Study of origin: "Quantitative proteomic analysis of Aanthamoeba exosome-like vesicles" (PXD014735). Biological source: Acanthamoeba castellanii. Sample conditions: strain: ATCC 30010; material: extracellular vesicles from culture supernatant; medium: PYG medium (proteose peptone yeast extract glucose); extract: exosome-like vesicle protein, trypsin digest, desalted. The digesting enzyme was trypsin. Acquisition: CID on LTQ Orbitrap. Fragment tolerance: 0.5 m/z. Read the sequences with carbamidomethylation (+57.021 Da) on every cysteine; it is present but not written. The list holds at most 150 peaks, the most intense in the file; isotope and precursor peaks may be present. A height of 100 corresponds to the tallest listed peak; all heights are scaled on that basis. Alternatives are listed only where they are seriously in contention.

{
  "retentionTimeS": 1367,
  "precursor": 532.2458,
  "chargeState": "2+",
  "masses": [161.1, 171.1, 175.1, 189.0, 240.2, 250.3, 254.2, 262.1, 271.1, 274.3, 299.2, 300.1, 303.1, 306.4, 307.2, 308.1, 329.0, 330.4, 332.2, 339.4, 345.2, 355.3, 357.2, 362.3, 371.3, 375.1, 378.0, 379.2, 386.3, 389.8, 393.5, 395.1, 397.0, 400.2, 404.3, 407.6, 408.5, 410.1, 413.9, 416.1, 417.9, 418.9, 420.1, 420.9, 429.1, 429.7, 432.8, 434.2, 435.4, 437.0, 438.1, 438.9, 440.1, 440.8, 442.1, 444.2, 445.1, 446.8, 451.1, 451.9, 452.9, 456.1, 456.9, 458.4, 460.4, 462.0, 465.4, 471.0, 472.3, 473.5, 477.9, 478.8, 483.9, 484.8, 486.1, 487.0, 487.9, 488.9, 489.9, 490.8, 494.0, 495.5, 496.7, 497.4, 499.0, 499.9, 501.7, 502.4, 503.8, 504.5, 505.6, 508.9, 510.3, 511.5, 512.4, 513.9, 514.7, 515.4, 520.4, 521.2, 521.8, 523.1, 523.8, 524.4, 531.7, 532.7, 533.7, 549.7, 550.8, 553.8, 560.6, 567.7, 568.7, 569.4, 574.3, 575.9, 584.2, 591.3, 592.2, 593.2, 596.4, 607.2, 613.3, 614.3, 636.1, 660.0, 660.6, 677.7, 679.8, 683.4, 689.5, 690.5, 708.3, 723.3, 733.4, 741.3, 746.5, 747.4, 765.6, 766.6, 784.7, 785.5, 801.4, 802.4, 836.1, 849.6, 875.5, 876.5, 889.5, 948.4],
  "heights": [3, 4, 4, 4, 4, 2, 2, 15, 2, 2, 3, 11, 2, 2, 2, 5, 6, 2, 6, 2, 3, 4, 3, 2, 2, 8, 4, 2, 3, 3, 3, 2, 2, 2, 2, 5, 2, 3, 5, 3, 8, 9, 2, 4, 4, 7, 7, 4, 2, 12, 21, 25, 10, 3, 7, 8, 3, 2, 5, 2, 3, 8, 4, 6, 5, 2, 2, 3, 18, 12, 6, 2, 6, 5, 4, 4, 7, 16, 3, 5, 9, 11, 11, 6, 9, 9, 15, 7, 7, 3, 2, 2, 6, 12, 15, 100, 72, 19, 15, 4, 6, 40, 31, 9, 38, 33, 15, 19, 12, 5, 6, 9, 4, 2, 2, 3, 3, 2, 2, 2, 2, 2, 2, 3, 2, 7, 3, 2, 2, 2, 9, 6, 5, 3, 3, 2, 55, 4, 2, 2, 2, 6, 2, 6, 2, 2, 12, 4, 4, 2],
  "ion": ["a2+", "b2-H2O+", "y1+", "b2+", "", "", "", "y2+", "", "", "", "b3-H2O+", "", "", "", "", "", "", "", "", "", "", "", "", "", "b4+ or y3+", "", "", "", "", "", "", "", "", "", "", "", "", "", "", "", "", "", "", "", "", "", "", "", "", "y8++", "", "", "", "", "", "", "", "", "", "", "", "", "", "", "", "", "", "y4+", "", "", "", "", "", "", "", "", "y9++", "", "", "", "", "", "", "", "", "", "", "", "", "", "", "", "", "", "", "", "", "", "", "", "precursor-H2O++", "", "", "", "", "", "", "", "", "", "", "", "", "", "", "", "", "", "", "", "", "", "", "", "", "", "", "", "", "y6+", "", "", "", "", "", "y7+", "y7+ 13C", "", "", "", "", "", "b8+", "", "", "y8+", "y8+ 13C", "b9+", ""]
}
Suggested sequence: STEGCGPLSR
ID confidence: 0.99
Modifications: only the fixed ones; Chemical formula: C41H70N14O17S; Monoisotopic mass: 1062.4764 Da; Intensity explained: 21%; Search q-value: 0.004; Source protein: Exported protein, putative (ACA1_207480, L8H0M4); Position in protein: 134-143; Measured neutral mass: 1062.477 Da; Residues the ladder does not order: C5-G6, P7-L8